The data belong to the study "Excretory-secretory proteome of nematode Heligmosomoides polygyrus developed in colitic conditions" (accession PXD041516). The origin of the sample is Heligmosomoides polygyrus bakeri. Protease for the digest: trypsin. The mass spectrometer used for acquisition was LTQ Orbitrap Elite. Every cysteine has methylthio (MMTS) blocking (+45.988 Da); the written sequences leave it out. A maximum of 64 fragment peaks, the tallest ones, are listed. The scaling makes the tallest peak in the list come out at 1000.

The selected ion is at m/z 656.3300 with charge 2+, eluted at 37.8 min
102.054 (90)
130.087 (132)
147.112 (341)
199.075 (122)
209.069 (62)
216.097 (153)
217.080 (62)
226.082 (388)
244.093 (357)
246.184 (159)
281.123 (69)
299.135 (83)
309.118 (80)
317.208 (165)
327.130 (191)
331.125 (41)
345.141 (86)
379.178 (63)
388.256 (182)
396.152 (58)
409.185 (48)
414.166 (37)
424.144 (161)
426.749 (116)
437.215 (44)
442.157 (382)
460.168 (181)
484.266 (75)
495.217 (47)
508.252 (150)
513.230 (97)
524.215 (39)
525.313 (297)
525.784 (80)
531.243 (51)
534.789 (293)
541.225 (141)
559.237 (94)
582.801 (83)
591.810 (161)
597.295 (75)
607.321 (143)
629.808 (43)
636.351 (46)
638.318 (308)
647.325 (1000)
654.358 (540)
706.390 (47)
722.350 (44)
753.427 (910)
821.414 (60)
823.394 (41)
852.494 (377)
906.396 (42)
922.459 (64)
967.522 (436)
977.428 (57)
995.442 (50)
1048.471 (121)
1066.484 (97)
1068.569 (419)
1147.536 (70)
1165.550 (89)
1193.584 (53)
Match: ENTDVVEHAAVK (99%)
Theoretical neutral mass: 1310.6466 Da
Precursor mass error: -0.9 ppm
Bonds covered: 11 of 11
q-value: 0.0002
Protein's organism: Heligmosomoides polygyrus
Fragment annotation:
prec-H2O++	647.325
y7	753.427
y6	654.358
y9	967.522
y10	1068.569
b2-H2O	226.082
b4-H2O	442.157
y8	852.494
b2	244.093
y1	147.112
y5	525.313
y10++	534.789
b3-H2O	327.130
y4	388.256
b4	460.168
y11++	591.810
y2	246.184
a2	216.097
b5-H2O	541.225
y1-NH3	130.087
b10-H2O	1048.471
y8++	426.749
b10	1066.484
b5	559.237
a1	102.054
b11	1165.550
b3	345.141
y11-H2O++	582.801
y10-H2O++	525.784
y9++	484.266
b11-H2O	1147.536
b9-H2O	977.428
a5	531.243
b9	995.442
internal EHAA	409.185
y6-H2O	636.351
internal VEHA	437.215
b8-H2O	906.396
internal NTD	331.125